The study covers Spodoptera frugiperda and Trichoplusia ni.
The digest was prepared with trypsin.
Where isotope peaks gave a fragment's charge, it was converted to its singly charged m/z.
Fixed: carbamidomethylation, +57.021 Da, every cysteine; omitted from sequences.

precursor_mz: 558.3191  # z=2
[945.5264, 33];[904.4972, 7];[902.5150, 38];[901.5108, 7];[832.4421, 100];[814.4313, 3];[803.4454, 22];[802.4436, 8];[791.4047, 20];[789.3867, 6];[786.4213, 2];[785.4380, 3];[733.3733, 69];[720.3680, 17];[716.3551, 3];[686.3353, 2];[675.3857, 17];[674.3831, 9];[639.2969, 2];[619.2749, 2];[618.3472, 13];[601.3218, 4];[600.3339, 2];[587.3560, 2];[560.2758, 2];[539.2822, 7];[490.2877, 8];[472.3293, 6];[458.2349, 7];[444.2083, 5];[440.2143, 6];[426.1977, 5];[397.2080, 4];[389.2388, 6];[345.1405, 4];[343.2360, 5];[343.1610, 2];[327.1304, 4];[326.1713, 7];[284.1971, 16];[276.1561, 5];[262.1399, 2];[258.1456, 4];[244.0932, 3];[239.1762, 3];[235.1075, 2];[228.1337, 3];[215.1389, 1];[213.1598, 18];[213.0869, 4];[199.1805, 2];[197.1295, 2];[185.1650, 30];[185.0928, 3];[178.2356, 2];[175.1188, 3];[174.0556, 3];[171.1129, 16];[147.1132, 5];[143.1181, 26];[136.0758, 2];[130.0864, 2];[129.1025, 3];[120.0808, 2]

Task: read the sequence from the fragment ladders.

With m/z 558.3191 and charge 2+, the precursor has a neutral mass of 1114.624 Da.

y ions, from the C-terminus, starting at water plus a proton (19.018):
y1 147.1132: +128.0954 = K
y2 276.1561: +129.0429 = E
y3 389.2388: +113.0827 = L/I
y4 490.2877: +101.0489 = T
y5 618.3472: +128.0595 = Q
y6 733.3733: +115.0261 = D
y7 832.4421: +99.0688 = V
y8 945.5264: +113.0843 = L/I
Mass difference, last y ion to MH+: 170.10 = perhaps A + V, or G + L/I (order unknown)

b series, N-terminal end first, starting from the mass of a proton (1.007):
b2 171.1129: +170.1056 = perhaps A + V, or G + L/I (order unknown)
b3 284.1971: +113.0842 = L/I

Sequence with mass gaps: (170.1056 Da)LVDQTLEK. I and L are not distinguished.

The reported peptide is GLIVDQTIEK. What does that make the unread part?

- GL: calculated 170.106, observed 170.1056
The peptide's calculated mass is 1114.623 Da.

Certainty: 0.99
Labelled peaks: y7 at 832.4421; y6 at 733.3733; y8 at 945.5264; int. IV-CO at 185.1650; a2 at 143.1181; int. IV at 213.1598; b3 at 284.1971; b2 at 171.1129; y5 at 618.3472; y4 at 490.2877; y3 at 389.2388; y2 at 276.1561; y1 at 147.1132; int. VDQT at 444.2083; int. DQT-H2O at 327.1304; int. DQT at 345.1405; y2-H2O at 258.1456; y5-NH3 at 601.3218; y7-H2O at 814.4313; y1-H2O at 129.1025; int. DQ at 244.0932; y1-NH3 at 130.0864; y5-H2O at 600.3339; int. VDQ at 343.1610; int. TI-H2O at 197.1295; int. TI at 215.1389